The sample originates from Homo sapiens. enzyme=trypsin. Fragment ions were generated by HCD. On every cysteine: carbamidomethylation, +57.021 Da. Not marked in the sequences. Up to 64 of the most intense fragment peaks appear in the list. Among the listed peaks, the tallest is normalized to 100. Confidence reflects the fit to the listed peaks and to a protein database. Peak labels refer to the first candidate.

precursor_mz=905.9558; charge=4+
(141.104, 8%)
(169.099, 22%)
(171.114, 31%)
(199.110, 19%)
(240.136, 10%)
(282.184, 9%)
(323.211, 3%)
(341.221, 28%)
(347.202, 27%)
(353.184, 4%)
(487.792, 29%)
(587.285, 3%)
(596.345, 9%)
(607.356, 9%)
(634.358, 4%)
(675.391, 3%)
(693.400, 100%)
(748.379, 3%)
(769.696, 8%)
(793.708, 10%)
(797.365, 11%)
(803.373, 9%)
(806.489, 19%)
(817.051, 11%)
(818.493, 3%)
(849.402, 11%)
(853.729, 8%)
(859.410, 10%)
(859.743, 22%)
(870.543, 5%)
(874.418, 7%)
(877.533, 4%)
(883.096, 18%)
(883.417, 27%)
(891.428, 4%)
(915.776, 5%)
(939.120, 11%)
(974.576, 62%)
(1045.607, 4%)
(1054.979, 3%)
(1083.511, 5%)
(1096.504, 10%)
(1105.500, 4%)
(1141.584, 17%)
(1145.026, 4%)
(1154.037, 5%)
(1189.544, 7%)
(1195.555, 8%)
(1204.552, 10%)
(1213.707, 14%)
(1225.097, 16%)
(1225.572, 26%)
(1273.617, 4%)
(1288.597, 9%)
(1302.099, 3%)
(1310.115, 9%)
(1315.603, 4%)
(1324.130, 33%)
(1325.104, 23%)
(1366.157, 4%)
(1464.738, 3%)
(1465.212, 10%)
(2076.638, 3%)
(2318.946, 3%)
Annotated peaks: y3 = 341.221, y3 2+ = 171.114, y6 = 596.345, y7 = 693.400, y7 2+ = 347.202, y8 = 806.489, y9 = 877.533, y10 = 974.576, y10 2+ = 487.792, y11 = 1045.607, y13 = 1213.707, y13 2+ = 607.356, y32 3+ = 1141.584, b2 = 199.110, b13 2+ = 748.379, b20 2+ = 1154.037, b20 3+ = 769.696, b21 2+ = 1204.552, b21 3+ = 803.373, b23 2+ = 1288.597, b23 3+ = 859.410, b24 2+ = 1324.130, b24 3+ = 883.096, b26 3+ = 939.120, b27 2+ = 1464.738, y3-H2O = 323.211, y7-H2O = 675.391, b8-NH3 = 849.402, b20-H2O 2+ = 1145.026, b21-H2O 2+ = 1195.555, b24-NH3 2+ = 1315.603, int PA-CO = 141.104, int PA = 169.099, int PAA = 240.136, int PAL = 282.184, int PPSA = 353.184, b23 3+ 13C = 859.743
Suggested sequence: TPPLEEQAEDKKENTENHSETPAAPALPPSAPPK, 90%
Mods: none | Molecular formula: C156H246N42O57 | Precursor error: +8.2 ppm | Backbone bonds with an ion: 11 of 33 | Taxon: Homo sapiens | Residues the ladder does not order: T1-P2, P3-E13, N14-E20, P22-A23, P29-A31, P32-K34